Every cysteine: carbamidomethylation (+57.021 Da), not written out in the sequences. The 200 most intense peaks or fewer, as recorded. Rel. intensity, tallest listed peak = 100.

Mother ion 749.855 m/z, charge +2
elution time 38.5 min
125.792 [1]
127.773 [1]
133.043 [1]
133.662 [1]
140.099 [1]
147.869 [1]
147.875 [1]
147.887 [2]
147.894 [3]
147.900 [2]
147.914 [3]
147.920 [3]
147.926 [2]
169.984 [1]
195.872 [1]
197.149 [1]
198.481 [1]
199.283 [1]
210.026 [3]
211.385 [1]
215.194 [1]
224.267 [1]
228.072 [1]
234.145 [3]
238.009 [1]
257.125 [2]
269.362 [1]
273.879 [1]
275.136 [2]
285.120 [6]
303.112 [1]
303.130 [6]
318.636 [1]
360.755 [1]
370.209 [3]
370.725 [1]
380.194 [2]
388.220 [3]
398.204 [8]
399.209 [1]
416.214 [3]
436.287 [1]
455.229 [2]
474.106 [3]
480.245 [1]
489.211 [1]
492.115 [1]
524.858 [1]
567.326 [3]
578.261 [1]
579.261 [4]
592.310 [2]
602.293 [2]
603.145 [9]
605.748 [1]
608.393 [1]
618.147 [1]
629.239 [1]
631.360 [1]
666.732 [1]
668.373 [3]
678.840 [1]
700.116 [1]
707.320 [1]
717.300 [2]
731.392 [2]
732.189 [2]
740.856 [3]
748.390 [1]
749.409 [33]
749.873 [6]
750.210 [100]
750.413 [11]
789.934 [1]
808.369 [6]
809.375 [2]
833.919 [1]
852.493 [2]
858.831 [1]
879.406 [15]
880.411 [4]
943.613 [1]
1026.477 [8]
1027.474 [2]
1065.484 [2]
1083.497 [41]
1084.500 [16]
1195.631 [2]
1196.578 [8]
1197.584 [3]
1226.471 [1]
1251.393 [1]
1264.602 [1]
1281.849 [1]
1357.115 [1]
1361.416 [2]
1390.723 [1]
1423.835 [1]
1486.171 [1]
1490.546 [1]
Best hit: GSGTIGFATQTDESK
Estimated probability: 99%
Lower-ranked matches: none
Modifications: none | Elemental formula: C62H99N17O26 | Intensity explained: 36% | Bond coverage: 8 of 14 | From protein: ATP-dependent Clp protease, ATP-binding subunit (clpC, A0A916NU19) | Position in protein: 670-684 | Protein's organism: Dehalococcoides mccartyi | Neutral mass: 1497.695 Da | Order taken from the database: G1-T4, T11-E13, S14-K15
Matched peaks: y2 at 234.145, a4 at 275.136, b4-18 at 285.120, b4 at 303.130, a5 at 388.220, b5-18 at 398.204, b5-18 13C at 399.209, b5 at 416.214, b6-18 at 455.229, y5 at 579.261, b7-18 at 602.293, y6 at 707.320, parent-18^2 at 740.856, y7 at 808.369, y7 13C at 809.375, y8 at 879.406, y8 13C at 880.411, y9 at 1026.477, y9 13C at 1027.474, y10-18 at 1065.484, y10 at 1083.497, y10 13C at 1084.500, y11 at 1196.578, y11 13C at 1197.584

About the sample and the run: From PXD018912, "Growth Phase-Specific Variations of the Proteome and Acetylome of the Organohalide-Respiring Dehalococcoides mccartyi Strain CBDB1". Derived from Dehalococcoides mccartyi CBDB1. Recorded for this sample: strain: CBDB1; material: cells; medium: carbonate-buffered synthetic medium with acetate, hydrogen and 1,2,3-trichlorobenzene. Proteins were digested with trypsin.